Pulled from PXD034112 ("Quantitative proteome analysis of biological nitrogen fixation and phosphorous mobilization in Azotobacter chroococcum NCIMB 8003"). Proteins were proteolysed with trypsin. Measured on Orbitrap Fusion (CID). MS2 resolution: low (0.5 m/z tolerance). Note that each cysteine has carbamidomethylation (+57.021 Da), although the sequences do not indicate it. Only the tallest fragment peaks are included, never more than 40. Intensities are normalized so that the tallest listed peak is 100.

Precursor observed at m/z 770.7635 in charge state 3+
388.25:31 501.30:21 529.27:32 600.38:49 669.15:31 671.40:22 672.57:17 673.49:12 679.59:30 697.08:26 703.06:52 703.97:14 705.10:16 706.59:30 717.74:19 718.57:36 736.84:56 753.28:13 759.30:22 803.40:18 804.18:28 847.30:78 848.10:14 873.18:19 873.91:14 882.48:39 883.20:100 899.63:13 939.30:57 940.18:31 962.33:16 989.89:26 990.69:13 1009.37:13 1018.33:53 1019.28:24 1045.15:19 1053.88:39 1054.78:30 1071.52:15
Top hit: GFAGTLASGIVHKGDEVAVLPSGK [confident]
Mods: none | Theoretical neutral mass: 2309.2379 Da | Cleavages seen: 14 of 23 | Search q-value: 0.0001 | Stretches of unproven order: G1-A3, G9-I10, H12-K13, G14-D15, E16-V17, P21-K24
Peak labels: y17^2 = 847.30, y19^2 = 939.30, y21^2 = 1018.33, y22^3 or b22^3 = 703.06, y6 = 600.38, y22^2 or b22^2 = 1053.88, y18^2 = 882.48, y14^2 = 718.57, b6-H2O = 529.27, y4 = 388.25, y13^2 = 669.15, b15^2 = 706.59, y20^2 = 989.89, y7 = 671.40, y5 = 501.30, y16^2 = 803.40, b20^2 = 962.33, y11 = 1071.52, y9 = 899.63